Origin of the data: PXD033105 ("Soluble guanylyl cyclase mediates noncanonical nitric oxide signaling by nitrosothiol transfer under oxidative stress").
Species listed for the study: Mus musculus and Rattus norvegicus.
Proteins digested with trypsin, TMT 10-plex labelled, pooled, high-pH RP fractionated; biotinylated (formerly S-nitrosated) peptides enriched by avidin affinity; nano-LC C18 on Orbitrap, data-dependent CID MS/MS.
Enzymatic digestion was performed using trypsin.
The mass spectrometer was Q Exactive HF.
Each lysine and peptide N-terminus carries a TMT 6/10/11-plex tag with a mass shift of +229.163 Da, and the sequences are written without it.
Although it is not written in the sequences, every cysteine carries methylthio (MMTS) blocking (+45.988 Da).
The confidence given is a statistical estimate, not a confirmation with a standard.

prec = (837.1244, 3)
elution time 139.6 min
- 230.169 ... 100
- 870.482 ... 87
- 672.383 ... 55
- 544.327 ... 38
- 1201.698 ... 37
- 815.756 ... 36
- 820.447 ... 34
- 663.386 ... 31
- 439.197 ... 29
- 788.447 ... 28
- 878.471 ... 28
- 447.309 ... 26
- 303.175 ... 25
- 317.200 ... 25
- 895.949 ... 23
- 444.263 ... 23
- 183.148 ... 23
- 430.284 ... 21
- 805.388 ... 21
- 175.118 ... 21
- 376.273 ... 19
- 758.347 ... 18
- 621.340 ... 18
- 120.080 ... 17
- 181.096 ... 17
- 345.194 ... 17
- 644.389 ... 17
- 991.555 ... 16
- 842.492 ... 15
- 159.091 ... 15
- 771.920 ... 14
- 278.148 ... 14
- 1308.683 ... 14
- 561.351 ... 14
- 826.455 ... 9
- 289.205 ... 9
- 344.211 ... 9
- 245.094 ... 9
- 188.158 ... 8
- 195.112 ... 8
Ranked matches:
#1 SLNQPTPPPM[+15.9949]PILSQSEAK [secure]
Modified residues: oxidation on M10; Elemental formula: C105[13C]8H187N25[15N]2O34S; Precursor error: -6.0 ppm; Share of listed intensity explained: 67%; Bond coverage: 12 of 18; Order not fixed by the main ion series: P5-T6, P8-M10, P11-I12, S14-Q15, S16-E17
Marked peaks: 195.112 int(PP); 230.169 whole tag; 245.094 int(PM[+15.9949]); 289.205 a1+; 317.200 b1+; 376.273 y1+; 430.284 b2+; 439.197 int(PPPM[+15.9949]); 447.309 y2+; 544.327 b3+; 644.389 a4+; 663.386 y4+; 672.383 b4+; 771.920 y12++; 788.447 y13-CH4SO++; 820.447 y13++; 842.492 a6+; 870.482 b6+; 878.471 y6+; 991.555 y7+; 1201.698 y9+; 1308.683 b10+